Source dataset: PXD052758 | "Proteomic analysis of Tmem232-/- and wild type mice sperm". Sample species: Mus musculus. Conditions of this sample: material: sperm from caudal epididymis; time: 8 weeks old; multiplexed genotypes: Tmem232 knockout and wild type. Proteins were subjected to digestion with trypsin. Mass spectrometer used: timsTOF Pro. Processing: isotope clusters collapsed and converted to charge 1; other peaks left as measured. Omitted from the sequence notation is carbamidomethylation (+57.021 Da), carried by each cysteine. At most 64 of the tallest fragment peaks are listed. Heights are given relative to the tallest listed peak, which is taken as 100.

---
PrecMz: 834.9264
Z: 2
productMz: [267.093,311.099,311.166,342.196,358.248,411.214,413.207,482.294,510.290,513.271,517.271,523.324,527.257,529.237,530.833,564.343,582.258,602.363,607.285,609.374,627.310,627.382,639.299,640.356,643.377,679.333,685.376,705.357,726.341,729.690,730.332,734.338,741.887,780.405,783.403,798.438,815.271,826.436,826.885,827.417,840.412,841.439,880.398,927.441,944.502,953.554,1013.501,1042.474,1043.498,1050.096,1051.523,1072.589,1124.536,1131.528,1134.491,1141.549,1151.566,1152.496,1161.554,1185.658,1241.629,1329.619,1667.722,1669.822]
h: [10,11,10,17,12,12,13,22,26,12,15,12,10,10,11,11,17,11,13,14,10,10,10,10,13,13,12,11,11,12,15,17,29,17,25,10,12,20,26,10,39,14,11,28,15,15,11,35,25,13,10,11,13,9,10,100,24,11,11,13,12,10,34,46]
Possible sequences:
  ELVSVVDSGSGYTVTR [strong, 90%]
Explained intensity: 30%
Cleavages seen: 6 of 15
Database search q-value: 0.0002
Organism: Mus musculus
Ions assigned: 783.403 -> y7, 840.412 -> y8 +G, 927.441 -> y9 +S, 1042.474 -> y10 +D, 1141.549 -> y11 +V, 342.196 -> b3 +ELV, 627.382 -> b6 +SVV, 679.333 -> y6-NH3, 1124.536 -> y11-NH3, 705.357 -> y14-NH3(2+), 411.214 -> b4-H2O, 510.290 -> b5-H2O